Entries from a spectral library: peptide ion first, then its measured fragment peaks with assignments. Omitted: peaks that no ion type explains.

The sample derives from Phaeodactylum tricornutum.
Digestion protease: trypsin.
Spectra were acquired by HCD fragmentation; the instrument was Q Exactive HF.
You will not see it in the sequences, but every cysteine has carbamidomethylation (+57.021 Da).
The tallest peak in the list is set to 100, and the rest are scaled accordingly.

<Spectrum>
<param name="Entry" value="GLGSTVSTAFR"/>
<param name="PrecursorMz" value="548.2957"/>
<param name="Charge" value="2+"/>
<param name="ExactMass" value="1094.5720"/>
<mz>120.081 129.112 143.118 171.113 175.119 200.138 201.123 228.135 494.268 581.303 781.421 925.474</mz>
<intensity>100 5 34 11 32 10 8 7 6 12 9 7</intensity>
<ann>"imm F" "imm R" "a2" "b2" "y1" "a3" "int TV" "b3" "y4" "y5" "y7" "y9"</ann>
</Spectrum>
Confidence in the match: near certain, 99%

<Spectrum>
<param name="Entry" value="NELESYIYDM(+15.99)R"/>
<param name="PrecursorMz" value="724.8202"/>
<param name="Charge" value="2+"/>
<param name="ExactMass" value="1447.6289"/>
<mz>102.055 136.076 175.119 216.098 226.081 244.093 258.156 322.154 339.166 357.177 536.246 600.250 649.331 713.333 812.391 876.401 899.428 1092.459 1141.548</mz>
<intensity>39 63 48 62 37 100 79 44 10 38 24 9 29 12 24 17 63 10 35</intensity>
<ann>"imm E" "imm Y" "y1" "a2" "b2-H2O" "b2" "y2-CH4SO" "y2" "b3-H2O" "b3" "y4-CH4SO" "y4" "y5-CH4SO" "y5" "y6-CH4SO" "y6" "y7-CH4SO" "y8" "y9-CH4SO"</ann>
</Spectrum>
Confidence in the match: near certain, 99%